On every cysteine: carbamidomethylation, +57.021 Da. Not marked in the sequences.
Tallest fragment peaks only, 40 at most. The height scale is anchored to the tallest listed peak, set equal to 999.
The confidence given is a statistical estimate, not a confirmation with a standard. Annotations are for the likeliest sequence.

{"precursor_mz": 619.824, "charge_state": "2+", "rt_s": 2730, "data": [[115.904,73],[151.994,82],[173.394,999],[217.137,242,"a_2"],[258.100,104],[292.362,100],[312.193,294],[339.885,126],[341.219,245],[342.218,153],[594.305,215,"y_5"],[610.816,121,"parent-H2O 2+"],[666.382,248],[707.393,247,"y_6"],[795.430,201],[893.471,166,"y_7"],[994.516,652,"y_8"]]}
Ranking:
1. LMTWLFGWGK	90%
Chemical formula: C62H87N13O12S | Source protein: Propanediol diffusion facilitator (pduF, A0A0D8FQ22) | Observed mass: 1237.633 Da | Residues whose order the peaks leave open: L1-M2, F6-K10

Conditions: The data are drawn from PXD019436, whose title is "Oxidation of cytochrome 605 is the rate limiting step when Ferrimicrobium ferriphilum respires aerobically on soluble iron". Derived from Ferrimicrobium acidiphilum DSM 19497. Experimental condition: run type: fraction series; strain: DSM 19497; material: cells; fraction: basic reverse phase fraction 11. Cleaved with trypsin. Setup: Orbitrap Fusion, HCD.